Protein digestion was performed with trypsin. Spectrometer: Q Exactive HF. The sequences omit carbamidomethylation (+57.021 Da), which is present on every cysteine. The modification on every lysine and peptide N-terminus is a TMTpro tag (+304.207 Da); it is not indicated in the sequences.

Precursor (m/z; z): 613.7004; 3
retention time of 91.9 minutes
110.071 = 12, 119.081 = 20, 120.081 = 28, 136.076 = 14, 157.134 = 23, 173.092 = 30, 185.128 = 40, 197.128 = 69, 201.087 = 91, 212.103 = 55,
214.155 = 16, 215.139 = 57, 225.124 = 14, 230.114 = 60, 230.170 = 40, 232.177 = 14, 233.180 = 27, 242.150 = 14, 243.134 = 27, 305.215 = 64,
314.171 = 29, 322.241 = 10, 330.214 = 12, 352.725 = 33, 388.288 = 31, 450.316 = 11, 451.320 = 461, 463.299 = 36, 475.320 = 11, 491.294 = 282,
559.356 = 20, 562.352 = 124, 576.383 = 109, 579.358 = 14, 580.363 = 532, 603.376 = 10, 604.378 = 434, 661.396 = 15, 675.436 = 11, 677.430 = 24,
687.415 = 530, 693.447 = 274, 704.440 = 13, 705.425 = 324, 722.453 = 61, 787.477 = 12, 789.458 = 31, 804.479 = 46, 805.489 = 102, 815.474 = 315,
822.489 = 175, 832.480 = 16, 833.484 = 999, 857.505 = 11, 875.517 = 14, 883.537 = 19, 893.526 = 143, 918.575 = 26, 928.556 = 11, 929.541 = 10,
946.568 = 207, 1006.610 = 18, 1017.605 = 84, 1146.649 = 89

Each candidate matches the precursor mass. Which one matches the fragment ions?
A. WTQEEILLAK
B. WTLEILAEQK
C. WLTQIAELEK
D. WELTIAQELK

Chosen: C (WLTQIAELEK). b and y ions with a match: 2 for A, 3 for B, 13 for C and 4 for D.

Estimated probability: 99%
Ions assigned: 451.320 y1, 580.363 y2, 693.447 y3, 822.489 y4, 893.526 y5, 1006.610 y6, 491.294 b1, 604.378 b2, 705.425 b3, 833.484 b4, 946.568 b5, 1017.605 b6, 1146.649 b7, 562.352 y2-H2O, 675.436 y3-H2O, 804.479 y4-H2O, 875.517 y5-H2O, 687.415 b3-H2O, 815.474 b4-H2O, 928.556 b5-H2O, 929.541 b5-NH3, 463.299 a1, 576.383 a2, 677.430 a3, 805.489 a4, 918.575 a5, 157.134 internal IA-CO, 173.092 internal AE-CO, 185.128 internal IA, 197.128 internal LT-H2O, 201.087 internal AE, 212.103 internal TQ-H2O, 214.155 internal QI-CO, 215.139 internal LT, 225.124 internal EL-H2O, 230.114 internal TQ, 242.150 internal QI, 243.134 internal EL, 314.171 internal IAE, 305.215 tag ion